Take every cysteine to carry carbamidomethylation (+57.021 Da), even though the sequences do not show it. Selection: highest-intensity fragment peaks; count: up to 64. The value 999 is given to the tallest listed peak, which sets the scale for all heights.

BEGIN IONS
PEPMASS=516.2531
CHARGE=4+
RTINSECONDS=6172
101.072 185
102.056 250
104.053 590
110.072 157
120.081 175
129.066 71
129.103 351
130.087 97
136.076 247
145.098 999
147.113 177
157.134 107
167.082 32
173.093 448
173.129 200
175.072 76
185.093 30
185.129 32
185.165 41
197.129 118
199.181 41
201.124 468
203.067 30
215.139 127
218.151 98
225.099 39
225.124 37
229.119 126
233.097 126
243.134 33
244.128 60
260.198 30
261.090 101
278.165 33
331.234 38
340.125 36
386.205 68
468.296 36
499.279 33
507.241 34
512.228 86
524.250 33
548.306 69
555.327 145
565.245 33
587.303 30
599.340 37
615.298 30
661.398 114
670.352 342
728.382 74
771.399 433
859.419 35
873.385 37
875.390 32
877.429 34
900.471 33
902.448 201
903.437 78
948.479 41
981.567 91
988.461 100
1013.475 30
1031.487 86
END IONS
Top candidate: TALDKIEEMEMTN[Deamidated]SHLAK (99%)
Modifications: deamidation on N13
Protein: Leucine-rich repeat flightless-interacting protein 2 (LRRFIP2, Q9Y608)
Protein's organism: Homo sapiens
Neutral mass: 2060.983 Da
Ion assignments: 102.06 [imm. E], 104.05 [imm. M], 110.07 [imm. H], 129.10 [y1-H2O], 130.09 [y1-NH3], 145.10 [a2], 147.11 [y1], 157.13 [int AL-CO], 173.09 [b2], 175.07 [int N[Deamidated]S-CO], 185.13 [int AL], 201.12 [y2-NH3], 203.07 [int N[Deamidated]S], 215.14 [int IE-CO], 218.15 [y2], 225.10 [int SH], 225.12 [int IE-H2O], 229.12 [int LD], 233.10 [int MT], 243.13 [int IE], 244.13 [int DK], 261.09 [int EM], 278.17 [y5(2+)], 331.23 [y3], 340.13 [int N[Deamidated]SH], 386.21 [y7(2+)], 468.30 [y4], 507.24 [y9-H2O(2+)], 555.33 [y5], 670.35 [y6], 771.40 [y7], 900.47 [b8], 902.45 [y8], 1013.48 [y9-H2O]

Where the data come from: The material is from Homo sapiens. Proteins were digested with trypsin. Frag. method: HCD.